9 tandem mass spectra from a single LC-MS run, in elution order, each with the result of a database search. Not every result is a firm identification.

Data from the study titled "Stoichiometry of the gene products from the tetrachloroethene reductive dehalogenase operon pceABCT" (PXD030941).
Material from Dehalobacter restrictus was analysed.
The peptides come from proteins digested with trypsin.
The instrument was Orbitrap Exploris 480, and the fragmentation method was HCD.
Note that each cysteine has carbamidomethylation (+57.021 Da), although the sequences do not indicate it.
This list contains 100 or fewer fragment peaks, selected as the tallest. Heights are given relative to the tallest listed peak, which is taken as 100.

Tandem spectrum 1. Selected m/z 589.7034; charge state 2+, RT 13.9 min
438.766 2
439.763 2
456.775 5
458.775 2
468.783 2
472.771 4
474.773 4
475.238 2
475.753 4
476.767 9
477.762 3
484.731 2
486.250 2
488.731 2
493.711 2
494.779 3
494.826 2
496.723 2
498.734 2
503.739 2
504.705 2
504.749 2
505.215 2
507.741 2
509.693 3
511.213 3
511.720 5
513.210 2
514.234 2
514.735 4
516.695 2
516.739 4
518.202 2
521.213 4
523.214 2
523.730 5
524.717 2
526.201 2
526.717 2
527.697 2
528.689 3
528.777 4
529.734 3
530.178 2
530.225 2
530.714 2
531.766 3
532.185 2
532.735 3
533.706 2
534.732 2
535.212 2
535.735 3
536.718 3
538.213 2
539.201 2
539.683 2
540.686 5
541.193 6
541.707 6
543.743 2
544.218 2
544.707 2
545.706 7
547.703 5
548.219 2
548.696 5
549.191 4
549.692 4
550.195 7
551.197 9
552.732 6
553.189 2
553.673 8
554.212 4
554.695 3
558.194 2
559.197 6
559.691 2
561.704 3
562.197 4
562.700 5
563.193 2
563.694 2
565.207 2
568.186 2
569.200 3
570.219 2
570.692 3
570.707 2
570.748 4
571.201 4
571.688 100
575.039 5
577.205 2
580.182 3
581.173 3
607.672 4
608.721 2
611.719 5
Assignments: no ion series assigned
Candidate: unassigned

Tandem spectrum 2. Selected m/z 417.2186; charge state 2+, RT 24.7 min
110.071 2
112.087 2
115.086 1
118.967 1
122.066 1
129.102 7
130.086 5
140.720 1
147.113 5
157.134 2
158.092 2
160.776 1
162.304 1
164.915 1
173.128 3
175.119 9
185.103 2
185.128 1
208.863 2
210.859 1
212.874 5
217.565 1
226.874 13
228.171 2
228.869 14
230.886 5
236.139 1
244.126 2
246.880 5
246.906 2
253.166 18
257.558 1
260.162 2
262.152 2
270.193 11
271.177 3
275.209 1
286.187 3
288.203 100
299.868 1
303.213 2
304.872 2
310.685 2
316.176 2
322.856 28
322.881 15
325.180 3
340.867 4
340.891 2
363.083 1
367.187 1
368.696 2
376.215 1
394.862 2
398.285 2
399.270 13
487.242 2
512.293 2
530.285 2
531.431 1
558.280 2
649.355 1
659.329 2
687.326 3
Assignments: no ion series assigned
Candidate: unassigned

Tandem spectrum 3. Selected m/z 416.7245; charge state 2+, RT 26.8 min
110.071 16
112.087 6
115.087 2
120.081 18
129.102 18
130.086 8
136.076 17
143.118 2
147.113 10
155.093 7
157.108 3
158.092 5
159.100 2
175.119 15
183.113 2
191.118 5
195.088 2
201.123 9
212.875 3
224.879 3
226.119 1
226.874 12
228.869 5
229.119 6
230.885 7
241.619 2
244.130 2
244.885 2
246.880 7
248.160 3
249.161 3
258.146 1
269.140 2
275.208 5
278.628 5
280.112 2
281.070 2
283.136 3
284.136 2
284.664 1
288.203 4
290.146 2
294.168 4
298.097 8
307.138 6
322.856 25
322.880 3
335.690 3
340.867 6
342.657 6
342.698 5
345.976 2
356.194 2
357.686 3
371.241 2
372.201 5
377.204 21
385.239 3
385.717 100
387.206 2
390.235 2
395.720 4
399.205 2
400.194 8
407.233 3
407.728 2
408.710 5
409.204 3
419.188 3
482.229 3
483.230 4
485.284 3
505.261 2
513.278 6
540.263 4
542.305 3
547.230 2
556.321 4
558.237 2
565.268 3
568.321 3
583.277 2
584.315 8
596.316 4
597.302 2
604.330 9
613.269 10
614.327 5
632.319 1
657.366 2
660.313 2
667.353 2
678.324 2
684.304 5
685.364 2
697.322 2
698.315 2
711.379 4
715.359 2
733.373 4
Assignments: y1 147.113; y2 275.208; y3 390.235; y4 505.261; y5 604.330; y6 733.373; b2 229.119; b5 558.237; y1-H2O 129.102; y1-NH3 130.086; y4-H2O^2 244.130; y6-H2O 715.359; a2 201.123
Candidate: VEVDDKK [probable]
Modifications: none
Formula: C35H61N9O14
Monoisotopic mass: 831.4338 Da
Precursor error: +0.8 ppm
Backbone bonds with an ion: 6 of 6

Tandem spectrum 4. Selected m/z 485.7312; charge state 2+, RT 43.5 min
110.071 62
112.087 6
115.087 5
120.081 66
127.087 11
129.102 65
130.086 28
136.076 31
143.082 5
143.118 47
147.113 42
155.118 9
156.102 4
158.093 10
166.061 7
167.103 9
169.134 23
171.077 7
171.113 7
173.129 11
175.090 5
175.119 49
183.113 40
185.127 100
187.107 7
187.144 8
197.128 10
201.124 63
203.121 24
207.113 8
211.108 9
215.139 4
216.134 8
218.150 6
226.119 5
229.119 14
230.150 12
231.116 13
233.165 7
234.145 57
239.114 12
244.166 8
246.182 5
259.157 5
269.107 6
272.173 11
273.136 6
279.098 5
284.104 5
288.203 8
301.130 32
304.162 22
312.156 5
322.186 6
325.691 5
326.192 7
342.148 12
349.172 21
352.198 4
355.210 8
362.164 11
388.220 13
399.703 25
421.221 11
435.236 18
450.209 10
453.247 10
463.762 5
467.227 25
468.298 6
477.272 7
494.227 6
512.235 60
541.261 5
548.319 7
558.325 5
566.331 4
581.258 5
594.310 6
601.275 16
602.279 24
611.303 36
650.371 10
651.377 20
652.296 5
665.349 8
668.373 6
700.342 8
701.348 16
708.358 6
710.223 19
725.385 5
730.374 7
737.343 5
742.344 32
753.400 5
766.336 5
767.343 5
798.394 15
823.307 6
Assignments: y1 147.113; y2 234.145; y3 349.172; y4 512.235; y5 611.303; y6 742.344; b2 229.119; y1-H2O 129.102; y1-NH3 130.086; y2-H2O 216.134; y4-H2O 494.227; b2-H2O 211.108; b3-H2O 342.148; a2 201.124; imm. Y 136.076
Candidate: EVMVYDSK [secure]
Modifications: none
Formula: C42H67N9O15S
Monoisotopic mass: 969.4477 Da
Precursor error: +0.1 ppm
Backbone bonds with an ion: 6 of 7

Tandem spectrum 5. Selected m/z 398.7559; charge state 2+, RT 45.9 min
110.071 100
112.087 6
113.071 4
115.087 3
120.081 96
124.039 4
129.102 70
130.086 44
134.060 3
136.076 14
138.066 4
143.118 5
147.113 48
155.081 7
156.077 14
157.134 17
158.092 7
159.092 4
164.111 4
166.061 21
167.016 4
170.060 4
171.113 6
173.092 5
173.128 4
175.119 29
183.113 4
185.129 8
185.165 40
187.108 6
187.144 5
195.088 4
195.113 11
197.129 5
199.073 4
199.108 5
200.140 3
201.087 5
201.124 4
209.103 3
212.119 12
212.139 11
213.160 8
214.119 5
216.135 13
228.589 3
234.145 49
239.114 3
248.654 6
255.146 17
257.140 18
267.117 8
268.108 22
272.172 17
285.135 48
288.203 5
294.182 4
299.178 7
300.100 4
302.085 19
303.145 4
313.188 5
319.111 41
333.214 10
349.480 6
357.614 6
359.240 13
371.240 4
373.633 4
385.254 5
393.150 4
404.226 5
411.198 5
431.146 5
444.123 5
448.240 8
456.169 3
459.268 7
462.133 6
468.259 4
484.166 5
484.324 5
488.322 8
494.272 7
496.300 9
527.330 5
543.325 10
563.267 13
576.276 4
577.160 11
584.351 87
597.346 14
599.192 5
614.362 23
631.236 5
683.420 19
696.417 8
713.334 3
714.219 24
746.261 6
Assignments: no ion series assigned
Candidate: unidentified

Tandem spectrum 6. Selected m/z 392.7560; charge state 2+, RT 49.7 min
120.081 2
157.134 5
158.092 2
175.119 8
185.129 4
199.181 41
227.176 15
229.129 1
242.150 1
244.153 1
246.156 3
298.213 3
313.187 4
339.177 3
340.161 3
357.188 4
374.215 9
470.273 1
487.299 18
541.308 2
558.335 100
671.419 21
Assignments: y1 175.119; y2 246.156; y3 374.215; y4 487.299; y4^2 244.153; y5 558.335; y6 671.419; b2 227.176; b3 298.213; y1-NH3 158.092; y2-NH3 229.129; y3-NH3 357.188; y4-NH3 470.273; y5-NH3 541.308; a2 199.181; internal LA-CO 157.134; internal LA 185.129; internal IQ 242.150; internal AIQ 313.187
Candidate: LLAIQAR [secure]
Modifications: none
Formula: C35H65N11O9
Monoisotopic mass: 783.4967 Da
Precursor error: +1.0 ppm
Backbone bonds with an ion: 6 of 6

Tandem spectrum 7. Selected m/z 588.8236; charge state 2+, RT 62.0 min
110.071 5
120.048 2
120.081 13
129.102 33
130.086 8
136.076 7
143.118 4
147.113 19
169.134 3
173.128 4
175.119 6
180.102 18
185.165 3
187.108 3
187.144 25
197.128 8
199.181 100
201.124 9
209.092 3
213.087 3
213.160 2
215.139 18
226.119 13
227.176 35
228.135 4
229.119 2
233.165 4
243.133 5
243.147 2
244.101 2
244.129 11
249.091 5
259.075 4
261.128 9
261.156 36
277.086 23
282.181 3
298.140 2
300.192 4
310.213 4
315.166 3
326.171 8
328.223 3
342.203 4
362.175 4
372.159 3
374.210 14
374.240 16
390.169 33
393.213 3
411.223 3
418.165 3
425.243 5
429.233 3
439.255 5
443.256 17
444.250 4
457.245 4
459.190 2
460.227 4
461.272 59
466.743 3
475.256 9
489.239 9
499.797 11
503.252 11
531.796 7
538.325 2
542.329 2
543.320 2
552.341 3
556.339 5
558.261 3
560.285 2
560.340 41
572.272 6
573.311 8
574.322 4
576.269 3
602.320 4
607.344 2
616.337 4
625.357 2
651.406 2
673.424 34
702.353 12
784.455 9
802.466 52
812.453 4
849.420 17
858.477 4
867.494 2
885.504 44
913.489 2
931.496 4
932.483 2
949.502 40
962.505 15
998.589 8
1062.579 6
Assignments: y1 175.119; y4 460.227; y5 573.311; y6 702.353; y7 849.420; y8 962.505; b2 215.139; b3 328.223; b2-H2O 197.128; b3-H2O 310.213; a2 187.144; imm. F 120.081
Candidate: TLLFEINGNR [probable]
Modifications: none
Formula: C52H85N15O16
Monoisotopic mass: 1175.6299 Da
Precursor error: +2.4 ppm
Backbone bonds with an ion: 6 of 9
Probably co-isolated: LLM[+15.9949]ELVSLNK (2+, m/z 588.34): y1 147.113; b2 227.176; y2 261.156; b3 374.210; y3 374.240; y4 461.272; b4 503.252; y5 560.340; b5 616.337; y6 673.424; y7 802.466; y8 949.502

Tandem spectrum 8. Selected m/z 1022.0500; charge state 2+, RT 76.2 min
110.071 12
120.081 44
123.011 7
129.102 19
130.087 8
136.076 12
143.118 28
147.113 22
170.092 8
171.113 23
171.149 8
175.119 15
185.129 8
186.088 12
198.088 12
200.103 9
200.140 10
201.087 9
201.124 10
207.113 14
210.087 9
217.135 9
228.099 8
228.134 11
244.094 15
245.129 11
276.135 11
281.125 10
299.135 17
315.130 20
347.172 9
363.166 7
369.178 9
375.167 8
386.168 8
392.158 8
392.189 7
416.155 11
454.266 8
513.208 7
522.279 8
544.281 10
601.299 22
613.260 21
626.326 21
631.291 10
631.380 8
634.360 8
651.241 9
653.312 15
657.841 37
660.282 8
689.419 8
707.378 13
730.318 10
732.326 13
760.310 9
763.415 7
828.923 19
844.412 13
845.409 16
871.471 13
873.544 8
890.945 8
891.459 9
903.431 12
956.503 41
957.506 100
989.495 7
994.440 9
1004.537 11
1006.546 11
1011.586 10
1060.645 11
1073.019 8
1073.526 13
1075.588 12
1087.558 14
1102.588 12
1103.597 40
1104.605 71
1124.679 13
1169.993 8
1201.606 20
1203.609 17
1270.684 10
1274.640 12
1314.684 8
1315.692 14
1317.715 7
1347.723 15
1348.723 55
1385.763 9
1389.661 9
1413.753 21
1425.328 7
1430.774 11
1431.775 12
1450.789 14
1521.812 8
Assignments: no ion series assigned
Candidate: not identified

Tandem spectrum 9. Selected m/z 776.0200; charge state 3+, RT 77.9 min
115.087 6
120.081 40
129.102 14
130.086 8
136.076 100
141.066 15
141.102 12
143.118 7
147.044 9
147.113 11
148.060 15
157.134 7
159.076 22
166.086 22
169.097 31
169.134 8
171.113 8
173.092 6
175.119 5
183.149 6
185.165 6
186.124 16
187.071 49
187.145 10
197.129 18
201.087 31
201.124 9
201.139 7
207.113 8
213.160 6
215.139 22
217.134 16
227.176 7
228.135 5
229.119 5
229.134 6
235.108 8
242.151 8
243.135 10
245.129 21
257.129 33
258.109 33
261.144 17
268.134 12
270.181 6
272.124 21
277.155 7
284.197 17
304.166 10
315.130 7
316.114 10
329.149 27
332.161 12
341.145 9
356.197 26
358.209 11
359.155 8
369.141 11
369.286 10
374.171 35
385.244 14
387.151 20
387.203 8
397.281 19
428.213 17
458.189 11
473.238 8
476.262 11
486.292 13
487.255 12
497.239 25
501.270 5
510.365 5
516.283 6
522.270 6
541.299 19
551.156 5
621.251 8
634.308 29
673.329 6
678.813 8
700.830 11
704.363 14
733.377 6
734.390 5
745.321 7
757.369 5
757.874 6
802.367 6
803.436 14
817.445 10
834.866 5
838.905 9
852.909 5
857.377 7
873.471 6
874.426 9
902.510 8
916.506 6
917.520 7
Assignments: no ion series assigned
Candidate: unassigned